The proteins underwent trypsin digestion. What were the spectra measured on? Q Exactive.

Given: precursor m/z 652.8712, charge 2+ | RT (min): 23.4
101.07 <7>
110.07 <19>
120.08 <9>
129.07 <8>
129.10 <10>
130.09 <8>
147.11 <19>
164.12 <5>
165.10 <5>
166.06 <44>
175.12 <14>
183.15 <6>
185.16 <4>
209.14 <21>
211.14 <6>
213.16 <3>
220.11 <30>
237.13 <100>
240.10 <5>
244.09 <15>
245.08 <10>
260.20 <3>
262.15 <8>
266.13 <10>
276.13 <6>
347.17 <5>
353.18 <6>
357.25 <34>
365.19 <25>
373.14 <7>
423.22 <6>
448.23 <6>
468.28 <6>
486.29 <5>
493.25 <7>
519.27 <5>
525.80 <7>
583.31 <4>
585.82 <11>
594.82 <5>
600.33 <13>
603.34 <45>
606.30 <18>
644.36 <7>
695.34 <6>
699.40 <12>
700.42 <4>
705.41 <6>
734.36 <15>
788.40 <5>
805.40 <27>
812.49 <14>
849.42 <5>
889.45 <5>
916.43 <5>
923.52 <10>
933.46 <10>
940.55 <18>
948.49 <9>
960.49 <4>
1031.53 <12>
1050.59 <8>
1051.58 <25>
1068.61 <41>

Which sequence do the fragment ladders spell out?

Precursor m/z = 652.8712, charge = 2+, neutral mass = 1303.728 Da.

Start at 19.018 (water plus a proton) and follow the y series from the C-terminus:
y1 147.11: +128.09 = K
y2 260.20: +113.09 = L/I
y3 357.25: +97.05 = P
y4 486.29: +129.04 = E
y5 600.33: +114.04 = N
y6 699.40: +99.07 = V
y7 812.49: +113.09 = L/I
y8 940.55: +128.06 = Q
y9 1068.61: +128.06 = Q
Difference between MH+ and the last y ion: 236.13 = a gap that may be H + V (this step gives no order)

b-ion ladder, read starting at the N-terminus, from a single proton (1.007):
b2 237.13: +236.12 = a gap that may be H + V (this step gives no order)
b3 365.19: +128.06 = Q
b4 493.25: +128.06 = Q
b6 705.41: +212.16 = a gap that may be L/I + V (this step gives no order)
b8 948.49: +243.08 = a gap that may be D + Q, or E + N (this step gives no order)
(MH+ - H2O) less the final b ion: 338.23 = a stretch of undetermined residues

Result: [236.12]QQLVNEPLK, incomplete where a mass is shown. Each L may be isoleucine.

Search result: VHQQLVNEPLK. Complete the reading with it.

- VH: calculated 236.127, observed 236.12
The whole peptide comes to 1303.725 Da, against 1303.728 measured.

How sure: 99%
Fragment ions:
237.13	b(2)
603.34	y(10)^2+
1068.61	y(9)
357.25	y(3)
1051.58	y(9)-17
365.19	b(3)
209.14	a(2)
110.07	immonium H
147.11	y(1)
940.55	y(8)
244.09	int. NE
812.49	y(7)
600.33	y(5)
699.40	y(6)
129.10	y(1)-18
923.52	y(8)-17
266.13	int. HQ
948.49	b(8)
1050.59	y(9)-18
130.09	y(1)-17
101.07	immonium Q
493.25	b(4)
525.80	y(9)-18^2+
644.36	parent-17^2+
705.41	b(6)
183.15	int. PL-28
468.28	y(4)-18
211.14	int. PL
594.82	y(10)-17^2+
486.29	y(4)
185.16	int. LV-28
583.31	y(5)-17
213.16	int. LV
260.20	y(2)